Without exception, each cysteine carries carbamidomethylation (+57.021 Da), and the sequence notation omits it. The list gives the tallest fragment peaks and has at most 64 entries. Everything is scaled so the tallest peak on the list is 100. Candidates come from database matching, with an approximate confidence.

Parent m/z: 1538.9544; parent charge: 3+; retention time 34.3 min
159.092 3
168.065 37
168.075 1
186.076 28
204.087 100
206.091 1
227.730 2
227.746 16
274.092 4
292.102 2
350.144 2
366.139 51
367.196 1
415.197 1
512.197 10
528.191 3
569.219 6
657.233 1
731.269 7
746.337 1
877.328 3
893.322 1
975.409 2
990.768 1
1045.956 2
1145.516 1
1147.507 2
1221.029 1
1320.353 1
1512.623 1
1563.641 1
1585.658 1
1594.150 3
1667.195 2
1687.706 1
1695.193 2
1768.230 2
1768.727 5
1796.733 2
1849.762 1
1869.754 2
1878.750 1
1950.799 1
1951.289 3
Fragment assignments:
y3 367.196
y6 746.337
y8 975.409
y10 1145.516
y14 1563.641
b3 415.197
ox HexNAc-2H2O 168.065
ox HexNAc-H2O 186.076
ox HexNAc 204.087
ox HexHexNAc 366.139
ox HexHexNAcFuc 512.197
ox Hex2HexNAc 528.191
Y0 2+ 1045.956
Y1 2+ 1147.507
imm(W) 159.092
ID: LDWLGNCSGLNDESYGYK carrying about 2524 Da of N-glycan of unsettled composition (90%)
Neutral mass: 4613.841 Da

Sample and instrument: The proteins were cleaved with trypsin. The experiment used HCD for fragmentation.